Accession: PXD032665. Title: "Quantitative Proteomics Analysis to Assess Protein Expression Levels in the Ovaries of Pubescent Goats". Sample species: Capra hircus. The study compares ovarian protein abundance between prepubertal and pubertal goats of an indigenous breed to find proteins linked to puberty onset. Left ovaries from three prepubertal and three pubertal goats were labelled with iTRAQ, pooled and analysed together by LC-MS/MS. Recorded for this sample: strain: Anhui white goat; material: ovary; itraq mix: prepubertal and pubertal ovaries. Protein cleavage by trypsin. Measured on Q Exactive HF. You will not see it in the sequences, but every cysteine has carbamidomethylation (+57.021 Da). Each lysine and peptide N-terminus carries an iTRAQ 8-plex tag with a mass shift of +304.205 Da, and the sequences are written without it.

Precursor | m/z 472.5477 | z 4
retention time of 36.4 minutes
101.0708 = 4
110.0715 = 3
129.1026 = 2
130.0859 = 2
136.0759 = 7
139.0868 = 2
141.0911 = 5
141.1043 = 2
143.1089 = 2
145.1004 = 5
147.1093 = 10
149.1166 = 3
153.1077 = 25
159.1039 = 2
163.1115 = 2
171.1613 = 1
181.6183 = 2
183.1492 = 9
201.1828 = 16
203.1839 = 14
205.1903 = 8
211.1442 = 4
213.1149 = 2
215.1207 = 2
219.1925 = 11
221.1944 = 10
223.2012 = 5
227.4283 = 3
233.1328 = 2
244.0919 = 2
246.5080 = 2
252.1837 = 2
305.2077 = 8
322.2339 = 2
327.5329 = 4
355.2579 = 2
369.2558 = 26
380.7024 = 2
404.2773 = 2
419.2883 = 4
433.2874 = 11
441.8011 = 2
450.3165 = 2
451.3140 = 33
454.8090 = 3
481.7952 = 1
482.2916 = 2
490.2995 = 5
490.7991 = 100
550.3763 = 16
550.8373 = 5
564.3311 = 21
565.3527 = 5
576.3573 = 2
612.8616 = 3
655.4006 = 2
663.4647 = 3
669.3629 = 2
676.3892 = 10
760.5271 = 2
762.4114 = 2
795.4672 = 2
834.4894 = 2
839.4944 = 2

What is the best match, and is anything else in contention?
#1 KQDFPLVK (prob. 99%)

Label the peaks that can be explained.
490.7991 b3++; 451.3140 y1; 369.2558 b1++; 564.3311 b4++; 550.3763 y2; 433.2874 b2++; 183.1492 internal PL-CO; 305.2077 cleaved tag; 101.0708 Imm-Q; 211.1442 internal PL; 663.4647 y3; 612.8616 b5++; 482.2916 b3-NH3++; 244.0919 internal QD; 760.5271 y4; 481.7952 b3-H2O++

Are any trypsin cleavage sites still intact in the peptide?
Yes; the enzyme missed 1, after K1.